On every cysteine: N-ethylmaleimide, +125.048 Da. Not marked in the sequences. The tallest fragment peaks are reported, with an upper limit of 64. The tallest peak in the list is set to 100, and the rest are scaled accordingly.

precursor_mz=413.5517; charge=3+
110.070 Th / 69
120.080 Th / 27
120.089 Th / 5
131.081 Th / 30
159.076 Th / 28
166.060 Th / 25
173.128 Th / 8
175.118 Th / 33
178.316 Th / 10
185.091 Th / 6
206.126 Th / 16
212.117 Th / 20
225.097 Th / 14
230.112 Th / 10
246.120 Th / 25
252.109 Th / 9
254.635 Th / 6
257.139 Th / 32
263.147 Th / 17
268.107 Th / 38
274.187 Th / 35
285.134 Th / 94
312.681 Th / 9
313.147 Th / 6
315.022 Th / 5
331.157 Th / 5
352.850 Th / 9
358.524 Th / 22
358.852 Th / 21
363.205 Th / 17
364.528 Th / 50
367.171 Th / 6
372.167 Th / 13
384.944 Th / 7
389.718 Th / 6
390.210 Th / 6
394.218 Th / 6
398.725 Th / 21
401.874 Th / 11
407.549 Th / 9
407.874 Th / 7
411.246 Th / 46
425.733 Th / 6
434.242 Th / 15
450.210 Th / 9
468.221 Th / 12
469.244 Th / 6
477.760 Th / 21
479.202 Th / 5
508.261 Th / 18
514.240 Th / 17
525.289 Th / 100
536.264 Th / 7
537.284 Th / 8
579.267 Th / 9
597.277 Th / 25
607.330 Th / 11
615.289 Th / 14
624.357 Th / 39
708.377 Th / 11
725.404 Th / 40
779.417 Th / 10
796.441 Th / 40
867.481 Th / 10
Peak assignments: 175.118 [y1 +R], 274.187 [y2 +V], 411.246 [y3 +H], 206.126 [y3(2+)], 525.289 [y4 +N], 263.147 [y4(2+)], 624.357 [y5 +V], 312.681 [y5(2+)], 725.404 [y6 +T], 363.205 [y6(2+)], 796.441 [y7 +A], 398.725 [y7(2+)], 867.481 [y8 +A], 434.242 [y8(2+)], 477.760 [y9(2+) +S], 364.528 [y10(3+) +H], 285.134 [b2 +FH], 372.167 [b3 +S], 514.240 [b5 +AA], 615.289 [b6 +T], 394.218 [y3-17], 508.261 [y4-17], 254.635 [y4-17(2+)], 607.330 [y5-17], 708.377 [y6-17], 779.417 [y7-17], 389.718 [y7-18(2+)], 390.210 [y7-17(2+)], 425.733 [y8-17(2+)], 469.244 [y9-17(2+)], 537.284 [y10-18(2+)], 597.277 [b6-18], 257.139 [a2], 407.549 [precursor-18(3+)], 407.874 [precursor-17(3+)], 131.081 [SA-28 internal], 159.076 [SA internal], 225.097 [HS internal], 230.112 [SAA internal], 252.109 [NH internal], 367.171 [HSAA internal], 110.070 [Imm-H], 120.080 [Imm-F]
Peptide call: FHSAATVNHVR
Confidence: confident
Modified residues: none
Elemental formula: C54H83N19O15
Calculated mass: 1237.6316 Da
Intensity explained: 79%
Termini: one end was not made by the enzyme

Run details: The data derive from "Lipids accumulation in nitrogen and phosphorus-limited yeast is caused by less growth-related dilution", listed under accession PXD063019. Species listed for the study: Yarrowia lipolytica and Rhodotorula toruloides. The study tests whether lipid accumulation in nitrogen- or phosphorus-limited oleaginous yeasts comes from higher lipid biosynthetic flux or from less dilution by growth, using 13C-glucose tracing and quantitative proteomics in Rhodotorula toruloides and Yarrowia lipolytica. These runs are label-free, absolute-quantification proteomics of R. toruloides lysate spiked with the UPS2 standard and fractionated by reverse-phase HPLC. The sample: strain: IFO0880; material: cells; method: label-free data-dependent acquisition, Orbitrap Fusion Lumos. The peptides result from digestion with trypsin. Ion dissociation was performed by HCD.